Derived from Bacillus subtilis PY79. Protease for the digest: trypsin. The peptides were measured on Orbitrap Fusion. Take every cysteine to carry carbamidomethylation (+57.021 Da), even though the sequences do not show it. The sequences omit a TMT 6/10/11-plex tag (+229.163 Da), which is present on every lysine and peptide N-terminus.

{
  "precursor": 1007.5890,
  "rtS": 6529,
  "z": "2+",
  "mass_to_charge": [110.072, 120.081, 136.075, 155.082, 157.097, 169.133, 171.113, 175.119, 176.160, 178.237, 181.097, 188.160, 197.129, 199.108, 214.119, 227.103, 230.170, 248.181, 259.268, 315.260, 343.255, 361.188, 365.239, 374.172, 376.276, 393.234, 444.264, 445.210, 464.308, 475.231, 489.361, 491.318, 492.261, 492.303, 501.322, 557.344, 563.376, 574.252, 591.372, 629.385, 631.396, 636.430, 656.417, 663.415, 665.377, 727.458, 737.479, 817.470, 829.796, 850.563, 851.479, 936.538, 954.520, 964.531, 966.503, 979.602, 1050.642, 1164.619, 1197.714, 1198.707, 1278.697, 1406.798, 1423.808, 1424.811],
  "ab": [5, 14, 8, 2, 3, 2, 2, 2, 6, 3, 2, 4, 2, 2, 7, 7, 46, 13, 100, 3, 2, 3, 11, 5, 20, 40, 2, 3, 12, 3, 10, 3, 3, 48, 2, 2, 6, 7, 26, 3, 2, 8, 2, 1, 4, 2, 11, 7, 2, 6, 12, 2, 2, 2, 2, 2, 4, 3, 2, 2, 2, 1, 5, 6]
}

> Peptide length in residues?
A total of 13 residues.

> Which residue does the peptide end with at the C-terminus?
K, lysine.

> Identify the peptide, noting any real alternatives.
YVVPEFAEITFLK
P(correct): 99%

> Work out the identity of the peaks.
- Imm-F, 120.08
- Imm-Y, 136.08
- int(VP-CO), 169.13
- int(VP), 197.13
- int(PE-CO), 199.11
- int(PE), 227.10
- tag ion, 230.17
- a1, 365.24
- int(PEF), 374.17
- y1, 376.28
- b1, 393.23
- int(PEFA), 445.21
- a2, 464.31
- y2, 489.36
- b2, 492.30
- a3, 563.38
- int(PEFAE), 574.25
- b3, 591.37
- y3, 636.43
- y4, 737.48
- b5, 817.47
- y5, 850.56
- a6, 936.54
- b6, 964.53
- y6, 979.60
- y7, 1050.64
- b8, 1164.62
- y8, 1197.71
- y10, 1423.81
- y10 M+1, 1424.81